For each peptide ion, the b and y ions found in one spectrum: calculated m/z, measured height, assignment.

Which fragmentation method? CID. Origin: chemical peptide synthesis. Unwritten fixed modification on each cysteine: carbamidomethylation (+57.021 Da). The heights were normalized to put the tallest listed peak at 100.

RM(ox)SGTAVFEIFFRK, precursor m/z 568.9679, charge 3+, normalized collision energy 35
	299.18(8.7) (y4^2)
	355.72(21.7) (y5^2)
	360.18(8.7) (b7^2)
	420.24(13.0) (y6^2)
	433.71(13.0) (b8^2)
	450.28(34.8) (y3)
	493.78(65.2) (y7^2)
	498.23(21.7) (b9^2)
	543.31(30.4) (y8^2)
	549.24(30.4) (b5)
	554.78(17.4) (b10^2)
	597.35(100.0) (y4)
	620.28(52.2) (b6)
	628.31(4.3) (b11^2)
	629.35(4.3) (y10^2)
	701.38(4.3) (y12^2)
	710.43(65.2) (y5)
	719.35(100.0) (b7)
	779.90(30.4) (b13^2)
	839.48(43.5) (y6)
	866.42(17.4) (b8)
	986.55(26.1) (y7)
	995.46(30.4) (b9)

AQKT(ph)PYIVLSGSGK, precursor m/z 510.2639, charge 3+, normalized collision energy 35
	147.11(2.0) (y1)
	200.10(8.0) (b2)
	204.13(2.0) (y2)
	274.66(7.0) (y6^2)
	291.17(2.0) (y3)
	303.64(2.0) (b5^2)
	324.19(17.0) (y7^2)
	328.20(2.0) (b3)
	348.19(19.0) (y4)
	380.73(11.0) (y8^2)
	385.17(7.0) (b6^2)
	435.22(50.0) (y5)
	441.71(72.0) (b7^2)
	462.26(6.0) (y9^2)
	491.24(33.0) (b8^2)
	548.30(70.0) (y6)
	591.30(9.0) (b10^2)
	601.30(5.0) (y11^2)
	606.26(3.0) (b5)
	619.81(4.0) (b11^2)
	647.37(77.0) (y7)
	663.33(4.0) (b12^2)
	665.34(100.0) (y12^2)
	691.84(5.0) (b13^2)
	729.37(4.0) (y13^2)
	760.46(33.0) (y8)
	769.33(15.0) (b6)
	882.41(12.0) (b7)
	923.52(2.0) (y9)
	981.48(4.0) (b8)
	1020.57(1.0) (y10)

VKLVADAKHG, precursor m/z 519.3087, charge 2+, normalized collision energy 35
	213.10(24.2) (y2)
	228.17(22.6) (b2)
	341.25(17.7) (b3)
	405.73(11.3) (y8^2)
	412.23(19.4) (y4)
	413.26(4.8) (b8^2)
	440.32(17.7) (b4)
	469.77(30.6) (y9^2)
	481.79(46.8) (b9^2)
	527.26(8.1) (y5)
	598.29(48.4) (y6)
	626.39(14.5) (b6)
	697.42(53.2) (b7)
	810.45(100.0) (y8)
	825.52(32.3) (b8)

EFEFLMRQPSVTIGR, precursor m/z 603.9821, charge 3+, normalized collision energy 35
	232.14(2.2) (y2)
	277.12(5.6) (b2)
	345.22(4.5) (y3)
	365.22(28.1) (y7^2)
	406.16(3.4) (b3)
	429.25(5.6) (y8^2)
	446.27(22.5) (y4)
	477.23(4.5) (b7^2)
	507.30(66.3) (y9^2)
	541.26(21.4) (b8^2)
	545.34(18.0) (y5)
	553.23(3.4) (b4)
	572.82(100.0) (y10^2)
	589.79(5.6) (b9^2)
	629.36(54.0) (y11^2)
	632.37(9.0) (y6)
	633.30(3.4) (b10^2)
	666.31(7.9) (b5)
	682.84(4.5) (b11^2)
	702.89(30.3) (y12^2)
	729.43(47.2) (y7)
	733.36(2.2) (b12^2)
	767.41(28.1) (y13^2)
	789.90(2.2) (b13^2)
	797.35(6.7) (b6)
	818.41(2.2) (b14^2)
	840.95(2.2) (y14^2)
	857.48(5.6) (y8)
	953.45(1.1) (b7)
	1081.51(3.4) (b8)

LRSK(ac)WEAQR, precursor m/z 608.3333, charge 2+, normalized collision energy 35
	175.12(8.0) (y1)
	252.13(3.0) (y4^2)
	270.19(10.0) (b2)
	303.18(5.0) (y2)
	345.17(2.0) (y5^2)
	357.22(12.0) (b3)
	374.21(75.0) (y3)
	421.73(4.0) (b6^2)
	430.22(2.0) (y6^2)
	457.25(5.0) (b7^2)
	503.26(18.0) (y4)
	521.28(7.0) (b8^2)
	527.33(13.0) (b4)
	551.79(14.0) (y8^2)
	689.34(33.0) (y5)
	713.41(21.0) (b5)
	842.45(100.0) (b6)
	859.44(15.0) (y6)
	913.49(29.0) (b7)
	946.47(68.0) (y7)
	1041.55(51.0) (b8)

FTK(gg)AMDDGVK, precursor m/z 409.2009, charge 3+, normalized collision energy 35
	147.11(4.0) (y1)
	209.62(2.0) (y4^2)
	246.18(5.0) (y2)
	249.12(20.0) (b2)
	267.13(5.0) (y5^2)
	281.65(17.0) (b4^2)
	303.20(16.0) (y3)
	332.65(15.0) (y6^2)
	347.17(19.0) (b5^2)
	368.17(7.0) (y7^2)
	418.23(19.0) (y4)
	462.20(6.0) (b7^2)
	489.24(100.0) (y8^2)
	491.26(8.0) (b3)
	533.26(81.0) (y5)
	539.76(21.0) (y9^2)
	540.24(10.0) (b9^2)
	562.30(13.0) (b4)
	664.30(24.0) (y6)
	693.34(4.0) (b5)
	735.33(9.0) (y7)

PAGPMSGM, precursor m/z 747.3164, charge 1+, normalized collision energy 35
	226.12(1.0) (b3)
	294.11(2.0) (y3)
	323.17(2.0) (b4)
	425.15(2.0) (y4)
	454.21(34.0) (b5)
	522.21(49.0) (y5)
	541.24(45.0) (b6)
	579.23(100.0) (y6)
	598.27(17.0) (b7)
	650.26(12.0) (y7)